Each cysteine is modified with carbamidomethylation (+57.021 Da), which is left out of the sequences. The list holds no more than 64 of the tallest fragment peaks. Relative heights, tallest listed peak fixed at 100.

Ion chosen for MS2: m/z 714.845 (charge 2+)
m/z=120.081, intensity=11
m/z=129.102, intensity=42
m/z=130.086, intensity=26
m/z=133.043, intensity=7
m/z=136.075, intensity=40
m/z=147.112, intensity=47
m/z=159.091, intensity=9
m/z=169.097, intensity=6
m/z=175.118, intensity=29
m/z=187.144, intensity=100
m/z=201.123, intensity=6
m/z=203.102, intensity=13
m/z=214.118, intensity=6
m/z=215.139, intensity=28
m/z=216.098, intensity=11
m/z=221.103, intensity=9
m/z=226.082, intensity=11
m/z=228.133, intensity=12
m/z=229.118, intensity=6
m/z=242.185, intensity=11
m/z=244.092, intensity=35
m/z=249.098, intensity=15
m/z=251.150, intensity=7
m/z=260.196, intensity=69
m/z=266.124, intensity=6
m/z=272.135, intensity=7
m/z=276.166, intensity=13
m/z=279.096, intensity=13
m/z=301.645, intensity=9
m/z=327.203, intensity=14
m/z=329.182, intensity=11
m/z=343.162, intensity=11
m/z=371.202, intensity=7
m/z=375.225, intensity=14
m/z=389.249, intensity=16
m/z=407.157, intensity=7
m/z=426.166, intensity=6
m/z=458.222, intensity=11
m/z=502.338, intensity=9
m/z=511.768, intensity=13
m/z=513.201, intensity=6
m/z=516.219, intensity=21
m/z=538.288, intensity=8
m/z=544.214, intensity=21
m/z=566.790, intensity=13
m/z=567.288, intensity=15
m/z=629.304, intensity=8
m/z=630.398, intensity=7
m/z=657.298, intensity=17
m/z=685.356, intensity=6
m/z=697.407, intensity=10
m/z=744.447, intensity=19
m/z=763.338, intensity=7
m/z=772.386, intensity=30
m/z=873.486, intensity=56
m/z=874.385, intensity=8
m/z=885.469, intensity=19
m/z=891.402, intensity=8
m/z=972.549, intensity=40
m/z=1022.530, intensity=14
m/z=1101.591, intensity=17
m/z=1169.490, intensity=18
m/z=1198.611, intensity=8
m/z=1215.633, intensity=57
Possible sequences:
- YDQHLSFYDLK [0.99]
PTMs: none; Share of listed intensity explained: 43%; Backbone bonds with an ion: 9 of 10; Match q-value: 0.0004; Order not fixed by the main ion series: Y1-D2
Annotated peaks: y1 = 147.11; y2 = 260.20; y3 = 375.23; y4 = 538.29; y5 = 685.36; y6 = 772.39; y7 = 885.47; y8 = 1022.53; y8++ = 511.77; b2 = 279.10; b3 = 407.16; b4 = 544.21; b5 = 657.30; b7 = 891.40; b9 = 1169.49; y1-H2O = 129.10; y1-NH3 = 130.09; y2-H2O = 242.19; y9-H2O++ = 566.79; y9-NH3++ = 567.29; a4 = 516.22; a5 = 629.30; int. FYD = 426.17; int. SFYD = 513.20; immonium F = 120.08; immonium Y = 136.08

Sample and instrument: Digestion enzyme: trypsin. Instrument used: Q Exactive HF. Fragmentation used: HCD.